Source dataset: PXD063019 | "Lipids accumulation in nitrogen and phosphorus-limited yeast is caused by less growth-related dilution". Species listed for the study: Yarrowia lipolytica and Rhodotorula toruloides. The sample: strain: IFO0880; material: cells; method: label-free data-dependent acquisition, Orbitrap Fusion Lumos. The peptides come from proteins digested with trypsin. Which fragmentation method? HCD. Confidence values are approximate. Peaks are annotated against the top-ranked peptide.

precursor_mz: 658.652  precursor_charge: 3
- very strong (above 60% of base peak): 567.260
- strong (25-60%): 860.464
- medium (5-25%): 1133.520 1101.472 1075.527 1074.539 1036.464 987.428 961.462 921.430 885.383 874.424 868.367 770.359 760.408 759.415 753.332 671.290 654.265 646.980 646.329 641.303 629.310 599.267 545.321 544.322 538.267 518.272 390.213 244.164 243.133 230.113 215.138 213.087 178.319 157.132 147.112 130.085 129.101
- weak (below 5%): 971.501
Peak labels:
- 860.464: y7
- 759.415: y6
- 129.101: y1-H2O
- 646.329: y5
- 770.359: b7
- 147.112: y1
- 654.265: b6-NH3
- 868.367: b8-NH3
- 629.310: y5-NH3
- 671.290: b6
- 390.213: y3
- 885.383: b8
- 599.267: b11-H2O++
- 518.272: y4
- 130.085: y1-NH3
- 753.332: b7-NH3
- 971.501: y8-NH3
Candidates:
1) QNHGYAVDTQTLQQGWK: 99%
Monoisotopic mass: 1972.9391 Da
Precursor neutral mass: 1972.934 Da
Termini: one end was not made by the enzyme
Order taken from the database: Q1-A6, T9-Q10, G15-W16